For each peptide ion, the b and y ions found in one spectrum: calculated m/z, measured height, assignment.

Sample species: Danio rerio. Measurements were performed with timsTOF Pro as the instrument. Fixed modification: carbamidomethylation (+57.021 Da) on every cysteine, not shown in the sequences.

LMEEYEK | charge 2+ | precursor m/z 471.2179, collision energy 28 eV
245.132   255 b(2);
276.155   469 y(2);
374.174   90 b(3);
439.219   1000 y(3);
503.217   152 b(4);
568.261   172 y(4);
697.304   828 y(5);
828.344   248 y(6)

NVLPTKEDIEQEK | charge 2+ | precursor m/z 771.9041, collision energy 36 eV
214.119   887 b(2);
276.155   943 y(2);
327.203   1000 b(3);
404.214   755 y(3);
424.255   812 b(4);
533.257   868 y(4);
646.341   849 y(5);
761.368   792 y(6);
782.441   906 b(7);
890.410   415 y(7);
897.468   604 b(8);
1010.552   509 b(9);
1018.505   189 y(8);
1119.553   189 y(9);
1139.594   604 b(10);
1216.606   377 y(10);
1329.690   642 y(11)

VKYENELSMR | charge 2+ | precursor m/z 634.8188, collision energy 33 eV
228.171   104 b(2);
306.159   93 y(2);
391.234   210 b(3);
393.191   232 y(3);
506.276   282 y(4);
520.277   75 b(4);
634.320   43 b(5);
635.318   1000 y(5);
749.361   592 y(6);
763.362   46 b(6);
876.446   64 b(7);
878.404   893 y(7);
963.478   40 b(8);
1041.467   114 y(8);
1094.519   7 b(9);
1169.562   55 y(9)

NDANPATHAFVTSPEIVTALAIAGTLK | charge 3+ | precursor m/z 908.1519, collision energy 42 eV
230.077   917 b(2);
260.197   404 y(2);
301.114   459 b(3);
361.245   468 y(3);
415.157   743 b(4);
418.266   293 y(4);
429.276   110 y(9)(2+);
446.699   550 b(9)(2+);
489.303   495 y(5);
512.210   661 b(5);
520.233   981 b(10)(2+);
569.767   495 b(11)(2+);
583.247   83 b(6);
602.387   83 y(6);
620.291   477 b(12)(2+);
663.807   514 b(13)(2+);
673.424   587 y(7);
684.295   174 b(7);
698.924   504 y(14)(2+);
712.334   385 b(14)(2+);
742.440   798 y(15)(2+);
776.855   266 b(15)(2+);
786.508   1000 y(8);
821.354   83 b(8);
833.397   532 b(16)(2+);
857.545   395 y(9);
882.931   92 b(17)(2+);
892.391   367 b(9);
933.455   220 b(18)(2+);
958.593   257 y(10);
968.974   523 b(19)(2+);
1039.459   119 b(10);
1057.662   101 y(11);
1061.034   83 b(21)(2+);
1138.528   183 b(11);
1154.649   459 y(23)(2+);
1170.746   514 y(12);
1239.575   349 b(12);
1326.607   92 b(13);
1396.841   312 y(14)

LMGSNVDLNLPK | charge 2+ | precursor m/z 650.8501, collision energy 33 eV
244.166   478 y(2);
245.132   935 b(2);
357.250   935 y(3);
389.185   478 b(4);
471.293   261 y(4);
503.228   435 b(5);
584.377   826 y(5);
602.297   196 b(6);
699.404   565 y(6);
798.472   457 y(7);
830.408   217 b(8);
912.515   1000 y(8);
944.451   261 b(9);
1056.568   587 y(10);
1187.609   196 y(11)

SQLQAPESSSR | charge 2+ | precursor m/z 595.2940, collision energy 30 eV
216.098   444 b(2);
329.182   75 b(3);
349.183   248 y(3);
436.215   278 y(4);
457.241   188 b(4);
528.278   83 b(5);
662.310   1000 y(6);
733.348   444 y(7);
754.373   68 b(7);
861.406   744 y(8);
974.490   165 y(9)

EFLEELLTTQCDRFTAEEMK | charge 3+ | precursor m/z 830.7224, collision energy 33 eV
277.118   506 b(2);
390.202   123 b(3);
407.196   519 y(3);
519.245   469 b(4);
643.779   617 y(10)(2+);
648.288   383 b(5);
707.808   519 y(11)(2+);
708.323   432 y(6);
758.332   136 y(12)(2+);
761.372   222 b(6);
808.856   1000 y(13)(2+);
865.398   753 y(14)(2+);
874.456   444 b(7);
921.940   901 y(15)(2+);
975.503   333 b(8);
977.964   111 b(16)(2+);
986.461   284 y(16)(2+);
1042.486   593 b(17)(2+);
1050.982   346 y(17)(2+);
1107.525   494 y(18)(2+)

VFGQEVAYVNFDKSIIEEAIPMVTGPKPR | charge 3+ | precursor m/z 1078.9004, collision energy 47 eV
247.144   556 b(2);
272.172   495 y(2);
304.166   293 b(3);
328.198   515 y(6)(2+);
377.732   495 y(7)(2+);
432.224   444 b(4);
443.252   293 y(8)(2+);
491.779   727 y(9)(2+);
497.319   232 y(4);
548.321   707 y(10)(2+);
554.341   424 y(5);
561.267   748 b(5);
583.839   455 y(11)(2+);
648.361   263 y(12)(2+);
655.389   202 y(6);
660.335   505 b(6);
712.882   707 y(13)(2+);
731.372   980 b(7);
749.372   364 b(13)(2+);
754.457   252 y(7);
769.424   414 y(14)(2+);
792.888   515 b(14)(2+);
825.966   182 y(15)(2+);
849.430   182 b(15)(2+);
869.482   252 y(16)(2+);
885.497   101 y(8);
894.436   91 b(8);
933.529   212 y(17)(2+);
970.494   455 b(17)(2+);
982.550   1000 y(9);
991.043   91 y(18)(2+);
993.504   404 b(9);
1035.015   465 b(18)(2+);
1064.577   565 y(19)(2+);
1070.533   344 b(19)(2+);
1107.547   121 b(10);
1121.599   283 y(20)(2+);
1127.076   424 b(20)(2+);
1166.671   222 y(11);
1171.133   192 y(21)(2+);
1252.665   333 y(22)(2+);
1288.183   131 y(23)(2+);
1295.714   101 y(12);
1337.717   465 y(24)(2+);
1402.239   344 y(25)(2+)